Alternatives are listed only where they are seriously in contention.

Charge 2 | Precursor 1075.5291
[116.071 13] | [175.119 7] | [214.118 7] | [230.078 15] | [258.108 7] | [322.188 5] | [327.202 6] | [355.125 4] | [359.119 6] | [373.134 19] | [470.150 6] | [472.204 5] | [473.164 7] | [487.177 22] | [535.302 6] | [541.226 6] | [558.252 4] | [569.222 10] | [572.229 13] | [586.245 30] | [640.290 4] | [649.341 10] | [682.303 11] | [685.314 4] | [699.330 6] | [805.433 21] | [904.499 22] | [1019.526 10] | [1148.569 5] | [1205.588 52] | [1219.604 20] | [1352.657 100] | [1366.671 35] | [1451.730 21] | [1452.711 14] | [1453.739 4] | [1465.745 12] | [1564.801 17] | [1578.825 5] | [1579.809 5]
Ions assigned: {"1352.657": "y13", "1205.588": "y12", "586.245": "b5", "487.177": "b4", "904.499": "y9", "805.433": "y8", "1451.730": "y14", "373.134": "b3", "1564.801": "y15", "230.078": "b2", "682.303": "b6-NH3", "569.222": "b5-NH3", "1019.526": "y10", "649.341": "y6", "175.119": "y1", "214.118": "internal NV", "258.108": "internal E[Methyl]N", "470.150": "b4-NH3", "699.330": "b6", "535.302": "y5", "327.202": "internal NVL", "472.204": "internal DE[Methyl]NV", "322.188": "y2", "1148.569": "y11", "558.252": "a5", "355.125": "b3-H2O"}
Call: NDE[Methyl]NVLVFGEDVGVNGGVFR
Probability: 0.90
Elemental formula: C94H144N26O32 | Precursor mass error: -0.2 ppm | Backbone bonds with an ion: 15 of 19 | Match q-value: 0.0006

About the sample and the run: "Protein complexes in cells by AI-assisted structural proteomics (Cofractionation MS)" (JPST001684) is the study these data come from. Sample origin: Bacillus subtilis subsp. subtilis str. 168. Recorded for this sample: strain: 168. The sample was digested using trypsin. The experiment used Q Exactive as its mass spectrometer.